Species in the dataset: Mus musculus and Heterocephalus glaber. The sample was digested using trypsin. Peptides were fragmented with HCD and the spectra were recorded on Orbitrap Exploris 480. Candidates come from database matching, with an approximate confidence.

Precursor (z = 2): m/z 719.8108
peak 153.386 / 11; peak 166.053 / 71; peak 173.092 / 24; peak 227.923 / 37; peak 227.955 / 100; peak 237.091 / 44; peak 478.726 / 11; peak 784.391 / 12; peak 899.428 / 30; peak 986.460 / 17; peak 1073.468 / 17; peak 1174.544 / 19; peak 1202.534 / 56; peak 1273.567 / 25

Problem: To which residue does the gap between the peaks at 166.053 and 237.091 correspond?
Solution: The peaks are 71.038 apart, matching alanine (A) with residue mass 71.037.

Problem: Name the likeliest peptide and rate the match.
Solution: ILGRNDDDSSEAM[+15.9949]
Estimated confidence: secure, 99%

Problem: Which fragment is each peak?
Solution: 166.053 [y1] | 173.092 [y2-CH4SO] | 237.091 [y2] | 784.391 [b7] | 899.428 [b8] | 986.460 [b9] | 1073.468 [b10] | 1202.534 [b11] | 1273.567 [b12]

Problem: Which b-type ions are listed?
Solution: b7, b8, b9, b10, b11 and b12.

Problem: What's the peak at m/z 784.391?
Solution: Assignment for m/z 784.391: b7, i.e. the first 7 residues (ILGRNDD), charge 1+.